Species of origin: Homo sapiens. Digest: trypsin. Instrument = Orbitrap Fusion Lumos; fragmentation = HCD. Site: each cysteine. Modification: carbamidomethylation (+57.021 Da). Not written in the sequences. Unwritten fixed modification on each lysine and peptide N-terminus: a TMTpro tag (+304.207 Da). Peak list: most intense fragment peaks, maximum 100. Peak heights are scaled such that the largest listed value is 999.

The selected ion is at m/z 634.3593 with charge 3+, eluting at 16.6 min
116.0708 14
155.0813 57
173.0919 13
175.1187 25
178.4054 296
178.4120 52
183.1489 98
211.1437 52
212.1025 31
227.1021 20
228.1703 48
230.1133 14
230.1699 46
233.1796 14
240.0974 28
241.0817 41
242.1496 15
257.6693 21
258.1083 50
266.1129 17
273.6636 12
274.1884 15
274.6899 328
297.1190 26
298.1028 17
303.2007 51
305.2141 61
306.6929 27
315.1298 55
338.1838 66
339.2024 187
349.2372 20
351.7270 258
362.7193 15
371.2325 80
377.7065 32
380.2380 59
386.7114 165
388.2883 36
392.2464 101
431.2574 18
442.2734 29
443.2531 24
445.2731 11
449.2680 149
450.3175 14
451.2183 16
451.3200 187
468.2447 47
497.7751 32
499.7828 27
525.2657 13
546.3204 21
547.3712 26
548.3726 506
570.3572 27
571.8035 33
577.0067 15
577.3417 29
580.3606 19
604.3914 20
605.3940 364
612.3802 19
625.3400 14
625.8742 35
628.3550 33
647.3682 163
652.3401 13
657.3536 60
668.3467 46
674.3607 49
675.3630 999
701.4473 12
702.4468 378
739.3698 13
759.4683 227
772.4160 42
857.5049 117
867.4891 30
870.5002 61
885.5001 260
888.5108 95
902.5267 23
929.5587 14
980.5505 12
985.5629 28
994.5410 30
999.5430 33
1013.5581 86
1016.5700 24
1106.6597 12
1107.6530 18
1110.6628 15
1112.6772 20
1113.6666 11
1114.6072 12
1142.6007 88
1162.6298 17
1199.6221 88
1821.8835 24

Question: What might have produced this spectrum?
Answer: SGPEPLQEGPGPK - 0.99

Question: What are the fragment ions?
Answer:
- 155.0813: internal-GP
- 183.1489: internal-PL-28
- 211.1437: internal-PL
- 212.1025: internal-GPG
- 227.1021: internal-PE
- 230.1133: internal-QE-28
- 240.0974: internal-QE-18
- 242.1496: internal-LQ
- 258.1083: internal-QE
- 274.6899: y2^2
- 297.1190: internal-QEG-18
- 303.2007: y3^2
- 305.2141: whole tag
- 315.1298: internal-QEG
- 339.2024: internal-PLQ
- 351.7270: y4^2
- 380.2380: y5^2
- 392.2464: b1
- 431.2574: b2-18
- 449.2680: b2
- 451.3200: y1
- 468.2447: internal-EPLQ
- 499.7828: y7-18^2
- 525.2657: internal-PLQEG
- 546.3204: b3
- 548.3726: y2
- 605.3940: y3
- 628.3550: parent-18^3
- 647.3682: a4
- 657.3536: b4-18
- 675.3630: b4
- 702.4468: y4
- 759.4683: y5
- 772.4160: b5
- 857.5049: a6
- 867.4891: b6-18
- 870.5002: y6-18
- 885.5001: b6
- 888.5108: y6
- 985.5629: a7
- 999.5430: y7-17
- 1013.5581: b7
- 1016.5700: y7
- 1114.6072: a8
- 1142.6007: b8
- 1199.6221: b9

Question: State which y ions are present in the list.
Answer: y1, y2, y3, y4, y5, y6 and y7.

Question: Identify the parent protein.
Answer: Coronin-7 (CORO7, P57737), residues 668 to 680.

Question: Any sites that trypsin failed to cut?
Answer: There are none.

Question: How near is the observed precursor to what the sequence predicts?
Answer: A theoretical m/z of 634.3590 puts the error at +0.5 ppm.